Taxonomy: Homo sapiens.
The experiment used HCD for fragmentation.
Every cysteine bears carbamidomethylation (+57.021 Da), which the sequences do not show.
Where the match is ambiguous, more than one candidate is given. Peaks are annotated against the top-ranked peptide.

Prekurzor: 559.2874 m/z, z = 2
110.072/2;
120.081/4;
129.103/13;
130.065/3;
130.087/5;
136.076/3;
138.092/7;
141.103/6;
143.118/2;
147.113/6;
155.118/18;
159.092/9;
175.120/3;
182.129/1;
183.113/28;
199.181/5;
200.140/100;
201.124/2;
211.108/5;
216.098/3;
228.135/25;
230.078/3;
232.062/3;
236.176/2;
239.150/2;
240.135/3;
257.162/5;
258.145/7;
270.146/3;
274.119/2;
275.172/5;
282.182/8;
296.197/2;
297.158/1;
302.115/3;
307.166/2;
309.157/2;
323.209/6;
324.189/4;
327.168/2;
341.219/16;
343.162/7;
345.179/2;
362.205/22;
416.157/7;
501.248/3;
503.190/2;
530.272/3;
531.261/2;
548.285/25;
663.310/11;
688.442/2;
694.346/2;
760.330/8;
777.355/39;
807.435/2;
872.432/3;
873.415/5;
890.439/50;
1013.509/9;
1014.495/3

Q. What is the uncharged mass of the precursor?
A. M = (m/z − 1.00728) × 2 = 1116.560 Da.

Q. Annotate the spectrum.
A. 129.103 -> y1-H2O, 130.087 -> y1-NH3, 147.113 -> y1, 159.092 -> immonium W, 200.140 -> a2, 211.108 -> b2-NH3, 216.098 -> int SQ, 228.135 -> b2, 230.078 -> int ND, 257.162 -> y2-H2O, 258.145 -> y2-NH3, 274.119 -> int WS, 275.172 -> y2, 302.115 -> int DW, 323.209 -> b3-H2O, 324.189 -> b3-NH3, 341.219 -> b3, 343.162 -> int LND, 345.179 -> y3-NH3, 362.205 -> y3, 416.157 -> int NDW, 503.190 -> int NDWS, 530.272 -> y4-H2O, 531.261 -> y4-NH3, 548.285 -> y4, 663.310 -> y5, 760.330 -> y6-NH3, 777.355 -> y6, 872.432 -> y7-H2O, 873.415 -> y7-NH3, 890.439 -> y7

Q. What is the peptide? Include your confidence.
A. NLLNDWSQK
Probability correct: 99%

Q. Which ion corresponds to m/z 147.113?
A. The signal at m/z 147.113 corresponds to y1, namely the last residue (K), charge 1+.

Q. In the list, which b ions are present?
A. b2 and b3.

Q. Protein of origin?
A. 26S proteasome non-ATPase regulatory subunit 12 (PSMD12, O00232), residues 423 to 431.